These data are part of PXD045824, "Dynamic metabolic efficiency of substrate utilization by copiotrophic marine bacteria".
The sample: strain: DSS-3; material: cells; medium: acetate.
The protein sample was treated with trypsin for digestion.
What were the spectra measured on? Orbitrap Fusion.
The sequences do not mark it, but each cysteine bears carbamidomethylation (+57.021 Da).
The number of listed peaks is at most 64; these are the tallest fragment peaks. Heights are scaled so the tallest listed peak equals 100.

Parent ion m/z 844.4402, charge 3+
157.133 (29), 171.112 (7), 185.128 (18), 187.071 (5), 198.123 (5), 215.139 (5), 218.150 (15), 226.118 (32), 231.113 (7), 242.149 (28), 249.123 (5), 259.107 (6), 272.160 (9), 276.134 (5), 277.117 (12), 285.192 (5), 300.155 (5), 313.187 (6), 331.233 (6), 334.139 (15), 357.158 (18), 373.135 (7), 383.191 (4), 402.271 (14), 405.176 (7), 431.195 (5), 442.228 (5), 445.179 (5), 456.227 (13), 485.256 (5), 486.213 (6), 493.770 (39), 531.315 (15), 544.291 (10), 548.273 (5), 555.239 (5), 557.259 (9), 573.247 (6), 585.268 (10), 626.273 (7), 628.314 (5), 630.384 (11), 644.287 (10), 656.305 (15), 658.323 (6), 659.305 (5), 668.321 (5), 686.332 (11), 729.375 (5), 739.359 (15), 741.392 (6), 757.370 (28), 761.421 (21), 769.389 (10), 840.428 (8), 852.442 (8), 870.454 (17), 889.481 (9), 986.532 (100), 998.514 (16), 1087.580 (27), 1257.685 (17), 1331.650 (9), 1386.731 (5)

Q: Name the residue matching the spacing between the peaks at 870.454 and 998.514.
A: The gap equals 128.060 and corresponds to glutamine (Q), which has a residue mass of 128.059.

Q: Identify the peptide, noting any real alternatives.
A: ALGAEDSLIQFEGLTPQMVEALAK
Estimated probability: 0.99
Close rivals: none

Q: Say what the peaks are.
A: 157.13 = a2, 171.11 = int(LG), 185.13 = b2, 187.07 = int(EG), 198.12 = int(PQ-CO), 215.14 = int(LT), 218.15 = y2, 226.12 = int(PQ), 242.15 = b3, 249.12 = int(FE-CO), 259.11 = int(FE-H2O), 272.16 = int(GLT), 276.13 = int(QF), 277.12 = int(FE), 285.19 = a4, 300.16 = int(EGL), 313.19 = b4, 331.23 = y3, 334.14 = int(FEG), 357.16 = int(PQM), 373.14 = int(GAED), 402.27 = y4, 405.18 = int(QFE), 431.20 = int(MVEA), 442.23 = b5, 456.23 = int(PQMV), 485.26 = y9-NH3++, 493.77 = y9++, 531.32 = y5, 544.29 = y10++, 557.26 = b6, 585.27 = int(PQMVE), 626.27 = b7-H2O, 630.38 = y6, 644.29 = b7, 656.31 = int(PQMVEA), 729.38 = a8, 739.36 = b8-H2O, 757.37 = b8, 761.42 = y7, 852.44 = b9-H2O, 870.45 = b9, 889.48 = y8, 986.53 = y9, 998.51 = b10, 1087.58 = y10, 1257.69 = y12, 1331.65 = b13, 1386.73 = y13

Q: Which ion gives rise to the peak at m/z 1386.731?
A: What appears at m/z 1386.731 is y13, namely the last 13 residues (EGLTPQMVEALAK), charge 1+.

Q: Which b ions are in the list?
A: b2, b3, b4, b5, b6, b7, b8, b9, b10 and b13.

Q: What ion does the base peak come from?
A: The ion observed at m/z 986.532 is y9. It represents the last 9 residues (PQMVEALAK), charge 1+.